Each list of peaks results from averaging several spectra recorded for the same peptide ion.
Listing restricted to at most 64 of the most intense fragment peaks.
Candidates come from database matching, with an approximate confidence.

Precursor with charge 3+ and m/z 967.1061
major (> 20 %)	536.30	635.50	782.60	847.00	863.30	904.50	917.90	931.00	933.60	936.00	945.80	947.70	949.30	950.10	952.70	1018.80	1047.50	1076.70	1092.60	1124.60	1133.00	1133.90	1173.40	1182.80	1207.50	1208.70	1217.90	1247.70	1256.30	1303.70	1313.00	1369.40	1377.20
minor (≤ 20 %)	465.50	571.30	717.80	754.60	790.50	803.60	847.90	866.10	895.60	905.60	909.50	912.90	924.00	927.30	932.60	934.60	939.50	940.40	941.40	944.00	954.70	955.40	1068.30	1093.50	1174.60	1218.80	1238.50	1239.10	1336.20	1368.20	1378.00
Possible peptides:
* ITHIPGALEDEEEEEDNDDIVM[+15.9949]LEK (confidence 0.99)
Modified residues: oxidation on M22
Elemental formula: C121H191N29O51S
Theoretical neutral mass: 2898.2964 Da
From protein: Lon protease homolog 2, peroxisomal (Lonp2, Q3MIB4)
Residues: 251-275
Identified fragments: 536.30 [y4+], 635.50 [y5+], 863.30 [y7+], 1092.60 [y9+], 1207.50 [y10+], 927.30 [y15++], 1217.90 [y21++], 465.50 [b4+], 803.60 [b8+], 932.60 [b9+], 1047.50 [b10+], 717.80 [b13++], 782.60 [b14++], 847.00 [b15++], 904.50 [b16++], 1018.80 [b18++], 1076.70 [b19++], 1133.00 [b20++], 1182.80 [b21++], 1256.30 [b22++], 1313.00 [b23++], 1377.20 [b24++], 1303.70 [b23-H2O++], 1368.20 [b24-H2O++], 1093.50 [y9+ isotope], 1208.70 [y10+ isotope]

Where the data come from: Sample origin: Rattus norvegicus. For these spectra the fragmentation method was CID. Fragment masses are of low resolution, good to about 0.5 m/z.